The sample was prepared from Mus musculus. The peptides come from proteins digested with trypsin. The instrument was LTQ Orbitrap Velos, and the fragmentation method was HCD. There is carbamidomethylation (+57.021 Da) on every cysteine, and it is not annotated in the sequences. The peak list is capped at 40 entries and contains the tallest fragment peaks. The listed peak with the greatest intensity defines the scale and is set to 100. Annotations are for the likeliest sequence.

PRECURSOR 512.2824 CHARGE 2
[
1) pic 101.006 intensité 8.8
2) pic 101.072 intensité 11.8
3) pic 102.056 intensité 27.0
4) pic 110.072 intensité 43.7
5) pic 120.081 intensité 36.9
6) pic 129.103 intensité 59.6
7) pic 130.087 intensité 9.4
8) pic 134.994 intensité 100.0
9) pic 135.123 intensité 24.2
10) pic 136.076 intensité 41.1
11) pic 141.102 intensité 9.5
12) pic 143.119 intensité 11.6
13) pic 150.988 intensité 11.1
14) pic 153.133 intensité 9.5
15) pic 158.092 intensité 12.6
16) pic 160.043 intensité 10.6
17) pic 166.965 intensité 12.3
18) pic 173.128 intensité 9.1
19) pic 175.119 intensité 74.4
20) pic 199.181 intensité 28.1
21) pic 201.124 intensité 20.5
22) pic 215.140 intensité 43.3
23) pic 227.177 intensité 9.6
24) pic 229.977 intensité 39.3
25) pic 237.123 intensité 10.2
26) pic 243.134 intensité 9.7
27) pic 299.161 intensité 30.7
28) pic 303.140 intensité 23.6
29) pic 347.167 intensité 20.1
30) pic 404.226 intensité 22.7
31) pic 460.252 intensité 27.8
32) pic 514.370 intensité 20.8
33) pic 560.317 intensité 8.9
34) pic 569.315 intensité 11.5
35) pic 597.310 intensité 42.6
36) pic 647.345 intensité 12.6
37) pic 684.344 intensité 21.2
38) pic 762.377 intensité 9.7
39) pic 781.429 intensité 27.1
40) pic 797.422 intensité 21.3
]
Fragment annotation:
102.056 → a1
110.072 → imm H
158.092 → y1-NH3
175.119 → y1
215.140 → a2
243.134 → b2
299.161 → y5(2+)
347.167 → y3
460.252 → y4
597.310 → y5
781.429 → y7
Call: EIAIHIGDR
Match probability: 99%
Modified residues: none
Molecular formula: C44H74N14O14
Theoretical neutral mass: 1022.5509 Da
Intensity explained: 36%
Bond coverage: 5 of 8
Precursor neutral mass: 1022.550 Da
Residues whose order the peaks leave open: E1-I2, A3-I4, G7-D8